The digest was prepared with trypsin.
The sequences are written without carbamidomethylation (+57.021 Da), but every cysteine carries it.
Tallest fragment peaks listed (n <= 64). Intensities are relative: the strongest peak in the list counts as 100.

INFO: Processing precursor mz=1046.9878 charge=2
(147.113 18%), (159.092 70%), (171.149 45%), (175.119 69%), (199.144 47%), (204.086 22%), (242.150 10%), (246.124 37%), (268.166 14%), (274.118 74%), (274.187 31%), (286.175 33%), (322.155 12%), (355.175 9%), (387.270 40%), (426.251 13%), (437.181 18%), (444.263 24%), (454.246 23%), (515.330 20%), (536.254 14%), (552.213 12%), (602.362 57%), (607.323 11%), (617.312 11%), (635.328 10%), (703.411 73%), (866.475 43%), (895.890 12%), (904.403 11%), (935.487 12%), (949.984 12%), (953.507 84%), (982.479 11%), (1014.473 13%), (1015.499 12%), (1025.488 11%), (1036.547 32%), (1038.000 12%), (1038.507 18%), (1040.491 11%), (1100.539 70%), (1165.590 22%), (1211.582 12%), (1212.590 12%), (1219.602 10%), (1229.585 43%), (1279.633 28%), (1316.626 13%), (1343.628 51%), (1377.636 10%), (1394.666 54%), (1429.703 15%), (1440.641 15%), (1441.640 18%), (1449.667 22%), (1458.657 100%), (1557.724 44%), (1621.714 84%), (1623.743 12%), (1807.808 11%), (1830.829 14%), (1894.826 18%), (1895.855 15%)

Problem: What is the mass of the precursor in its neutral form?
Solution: 2091.961 Da, from (m/z − 1.00728) × 2.

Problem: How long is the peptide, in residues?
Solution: 17 amino acid residues.

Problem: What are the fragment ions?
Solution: 175.119 y1 +R | 274.187 y2 +V | 387.270 y3 +L | 515.330 y4 +Q | 602.362 y5 +S | 703.411 y6 +T | 866.475 y7 +Y | 953.507 y8 +S | 1100.539 y9 +M[Oxidation] | 1229.585 y10 +E | 1343.628 y11 +N | 1458.657 y12 +D | 1621.714 y13 +Y | 1807.808 y14 +W | 904.403 y14^2 | 1894.826 y15 +S | 199.144 b2 +VV | 286.175 b3 +S | 935.487 y8-H2O | 1036.547 y9-CH4SO | 1165.590 y10-CH4SO | 1211.582 y10-H2O | 1279.633 y11-CH4SO | 1440.641 y12-H2O | 1441.640 y12-NH3 | 1557.724 y13-CH4SO | 895.890 y14-NH3^2 | 1830.829 y15-CH4SO | 268.166 b3-H2O | 454.246 b4-H2O | 617.312 b5-H2O | 171.149 a2 | 242.150 internal-QL | 246.124 internal-SW-CO | 274.118 internal-SW | 437.181 internal-SWY | 536.254 internal-VSWY | 552.213 internal-SWYD | 159.092 imm W | 1212.590 y10-H2O 13C

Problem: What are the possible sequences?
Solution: {"VVSWYDNEM[Oxidation]SYTSQLVR": "99%"}

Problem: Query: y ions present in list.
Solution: y1, y2, y3, y4, y5, y6, y7, y8, y9, y10, y11, y12, y13, y14 and y15.